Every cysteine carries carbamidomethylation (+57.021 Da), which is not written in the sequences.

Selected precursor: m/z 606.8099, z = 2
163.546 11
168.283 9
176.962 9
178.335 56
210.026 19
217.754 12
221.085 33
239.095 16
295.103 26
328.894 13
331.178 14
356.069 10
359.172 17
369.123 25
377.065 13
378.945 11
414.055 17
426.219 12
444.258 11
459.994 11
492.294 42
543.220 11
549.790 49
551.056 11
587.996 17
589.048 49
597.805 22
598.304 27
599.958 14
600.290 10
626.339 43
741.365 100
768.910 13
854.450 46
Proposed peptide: GGPFIDSLNHR [99%]
Formula: C53H81N17O16
Calculated monoisotopic mass: 1211.6047 Da
Cleavages seen: 5 of 10
Measured neutral mass: 1211.605 Da
Residues whose order the peaks leave open: P3-F4, S7-L8, N9-R11
What each peak is:
163.546 11 ?
168.283 9 ?
176.962 9 ?
178.335 56 ?
210.026 19 ?
217.754 12 ?
221.085 33 ?
239.095 16 ?
295.103 26 ?
328.894 13 ?
331.178 14 a4
356.069 10 ?
359.172 17 b4
369.123 25 ?
377.065 13 ?
378.945 11 ?
414.055 17 ?
426.219 12 y3
444.258 11 ?
459.994 11 ?
492.294 42 ?
543.220 11 ?
549.790 49 y9 2+
551.056 11 ?
587.996 17 ?
589.048 49 ?
597.805 22 p-H2O 2+
598.304 27 p-NH3 2+
599.958 14 ?
600.290 10 ?
626.339 43 y5
741.365 100 y6
768.910 13 ?
854.450 46 y7

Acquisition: Organism of origin: Staphylococcus aureus. Conditions of this sample: strain: USA300 JE2; material: cells; medium: tryptic soy agar with 100 mM MgCl2; time: 24 h growth; extract: streptavidin enrichment of probe-labelled proteins. Peptides were generated by digestion with trypsin. Spectra were recorded on LTQ Orbitrap using CID fragmentation.